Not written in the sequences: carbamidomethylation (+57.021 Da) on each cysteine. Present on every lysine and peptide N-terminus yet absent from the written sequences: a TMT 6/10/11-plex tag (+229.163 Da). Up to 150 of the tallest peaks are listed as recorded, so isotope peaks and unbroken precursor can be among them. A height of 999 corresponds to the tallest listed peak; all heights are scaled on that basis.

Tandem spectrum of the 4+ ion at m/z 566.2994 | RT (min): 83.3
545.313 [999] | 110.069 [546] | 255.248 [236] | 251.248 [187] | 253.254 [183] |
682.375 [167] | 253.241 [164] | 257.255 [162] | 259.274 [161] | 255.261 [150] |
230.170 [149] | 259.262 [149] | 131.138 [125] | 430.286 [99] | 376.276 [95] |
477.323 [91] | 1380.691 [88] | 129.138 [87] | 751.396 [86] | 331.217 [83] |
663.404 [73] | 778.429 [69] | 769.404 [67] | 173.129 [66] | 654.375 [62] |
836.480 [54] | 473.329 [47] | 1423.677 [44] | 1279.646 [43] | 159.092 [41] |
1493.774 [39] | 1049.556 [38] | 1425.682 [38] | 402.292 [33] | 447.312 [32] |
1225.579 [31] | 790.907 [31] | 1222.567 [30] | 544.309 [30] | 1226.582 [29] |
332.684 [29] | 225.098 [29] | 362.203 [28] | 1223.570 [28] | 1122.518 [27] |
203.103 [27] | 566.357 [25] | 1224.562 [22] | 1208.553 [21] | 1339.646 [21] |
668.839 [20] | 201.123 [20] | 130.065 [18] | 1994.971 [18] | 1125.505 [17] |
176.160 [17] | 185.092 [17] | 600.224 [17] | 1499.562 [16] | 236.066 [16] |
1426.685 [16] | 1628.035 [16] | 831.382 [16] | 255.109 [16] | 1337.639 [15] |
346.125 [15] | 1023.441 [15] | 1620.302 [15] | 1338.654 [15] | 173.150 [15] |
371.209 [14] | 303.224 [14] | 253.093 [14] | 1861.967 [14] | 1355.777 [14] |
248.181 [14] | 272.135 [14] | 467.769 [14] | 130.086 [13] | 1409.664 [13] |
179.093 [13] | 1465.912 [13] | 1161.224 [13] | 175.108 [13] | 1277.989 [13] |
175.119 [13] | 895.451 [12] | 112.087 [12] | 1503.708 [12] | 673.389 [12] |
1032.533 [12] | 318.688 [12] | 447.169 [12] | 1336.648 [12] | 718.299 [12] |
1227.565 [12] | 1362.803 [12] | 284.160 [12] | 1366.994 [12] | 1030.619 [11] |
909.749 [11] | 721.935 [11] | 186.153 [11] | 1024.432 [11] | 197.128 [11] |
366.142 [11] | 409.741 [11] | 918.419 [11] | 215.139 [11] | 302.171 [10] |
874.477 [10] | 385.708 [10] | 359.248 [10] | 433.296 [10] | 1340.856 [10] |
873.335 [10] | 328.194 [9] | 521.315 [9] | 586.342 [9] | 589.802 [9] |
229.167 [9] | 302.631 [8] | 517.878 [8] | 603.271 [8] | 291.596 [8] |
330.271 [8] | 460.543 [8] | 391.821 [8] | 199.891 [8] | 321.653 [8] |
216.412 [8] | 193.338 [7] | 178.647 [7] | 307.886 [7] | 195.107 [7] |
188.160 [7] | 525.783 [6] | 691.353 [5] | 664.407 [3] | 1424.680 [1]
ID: TVDHSITTEDRDWTK
Match confidence: 99%
Modifications: only the fixed ones | Monoisotopic mass: 2261.1694 Da | Explained intensity: 56% | Protein match: Filamin (MGAL_10B000650, A0A8B6DL76) | Measured neutral mass: 2261.168 Da | Residues the ladder does not order: none
Peak identities:
ion	m/z
H immonium	110.069
R-NH3 immonium	112.087
tag reporter	129.138
tag reporter	131.138
W immonium	159.092
internal-SI-CO	173.129
internal-TT-CO	175.108
internal-TT-H2O	185.092
internal-IT-H2O	197.128
internal-SI	201.123
internal-TT	203.103
internal-IT	215.139
internal-HS	225.098
intact tag	230.170
internal-DH	253.093
internal-DR	272.135
internal-SIT-H2O	284.160
internal-SIT	302.171
a1	303.224
b1	331.217
b4-H2O(2+)	332.684
internal-TED	346.125
y1-NH3	359.248
y1	376.276
a2	402.292
b2	430.286
internal-TTED	447.169
y5(2+)	467.769
y2	477.323
b3	545.313
y7(2+)	589.802
a4	654.375
y3	663.404
y3 iso1	664.407
b4	682.375
b5-H2O	751.396
b5	769.404
y4	778.429
y11(2+)	790.907
y6-NH3	1032.533
y6	1049.556
y8	1279.646
y9	1380.691
y10	1493.774

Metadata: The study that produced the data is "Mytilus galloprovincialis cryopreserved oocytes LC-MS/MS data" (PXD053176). The biological source of the sample is Mytilus galloprovincialis. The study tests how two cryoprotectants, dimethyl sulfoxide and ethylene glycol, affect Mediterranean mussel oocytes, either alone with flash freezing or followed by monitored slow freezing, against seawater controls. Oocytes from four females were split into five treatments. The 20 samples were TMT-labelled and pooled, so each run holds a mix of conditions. Sample details: material: oocytes; multiplexed conditions: seawater control, DMSO 1.5 M, ethylene glycol 1.5 M, each cryoprotectant with flash freezing or monitored slow freezing; fraction: 4. Cleavage enzyme: trypsin. The experiment used LTQ Orbitrap Elite as its mass spectrometer.